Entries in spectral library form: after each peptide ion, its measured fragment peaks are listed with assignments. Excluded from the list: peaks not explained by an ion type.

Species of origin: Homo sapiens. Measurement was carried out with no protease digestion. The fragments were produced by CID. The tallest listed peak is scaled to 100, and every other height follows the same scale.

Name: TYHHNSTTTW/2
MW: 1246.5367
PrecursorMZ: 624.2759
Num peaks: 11
306.145 30 y2+
492.222 20 y8++
513.225 100 b9-H2O++
522.231 67 b9++
841.358 24 b7+
846.377 21 y7+
924.397 29 b8-H2O+
942.408 27 b8+
983.433 30 y8+
1025.445 33 b9-H2O+
1043.456 31 b9+
How sure: 99%

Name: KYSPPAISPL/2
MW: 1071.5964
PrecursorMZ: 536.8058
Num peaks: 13
157.097 1 internal SP-CO
185.092 3 internal SP
229.155 18 y2+
292.166 2 b2+
298.175 2 y3-H2O+
316.187 64 y3+
379.198 8 b3+
471.259 2 b9++
644.341 3 b6+
694.415 13 y7+
757.425 100 b7+
781.449 1 y8+
844.458 36 b8+
How sure: 99%